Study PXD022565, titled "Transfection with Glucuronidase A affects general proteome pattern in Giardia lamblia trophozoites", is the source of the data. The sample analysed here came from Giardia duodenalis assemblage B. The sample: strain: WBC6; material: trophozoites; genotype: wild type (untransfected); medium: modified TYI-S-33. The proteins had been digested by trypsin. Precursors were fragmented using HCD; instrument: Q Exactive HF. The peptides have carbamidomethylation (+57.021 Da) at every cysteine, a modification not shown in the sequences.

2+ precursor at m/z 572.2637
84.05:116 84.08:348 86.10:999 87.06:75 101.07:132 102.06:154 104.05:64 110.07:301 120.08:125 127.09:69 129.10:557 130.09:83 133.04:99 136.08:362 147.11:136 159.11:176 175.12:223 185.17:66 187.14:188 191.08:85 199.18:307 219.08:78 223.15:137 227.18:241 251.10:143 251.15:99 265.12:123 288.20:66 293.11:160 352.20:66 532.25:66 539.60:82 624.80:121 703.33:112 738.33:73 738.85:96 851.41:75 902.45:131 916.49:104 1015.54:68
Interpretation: YEILGCTCK
Reliability: probable, 90%
Modifications: only the fixed ones
Theoretical neutral mass: 1142.5100 Da
Backbone bonds with an ion: 3 of 8
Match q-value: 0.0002
Precursor neutral mass: 1142.513 Da
Explained peaks:
84.05 116 imm(E-H2O)
84.08 348 imm(K-NH3)
86.10 999 imm(L/I)
87.06 75 ?
101.07 132 ?
102.06 154 imm(E)
104.05 64 ?
110.07 301 ?
120.08 125 ?
127.09 69 ?
129.10 557 y1-H2O
130.09 83 y1-NH3
133.04 99 imm(C(cam))
136.08 362 imm(Y)
147.11 136 y1
159.11 176 ?
175.12 223 ?
185.17 66 ?
187.14 188 ?
191.08 85 ?
199.18 307 ?
219.08 78 ?
223.15 137 ?
227.18 241 ?
251.10 143 ?
251.15 99 ?
265.12 123 a2
288.20 66 ?
293.11 160 b2
352.20 66 ?
532.25 66 ?
539.60 82 ?
624.80 121 ?
703.33 112 ?
738.33 73 y6
738.85 96 ?
851.41 75 y7
902.45 131 ?
916.49 104 ?
1015.54 68 ?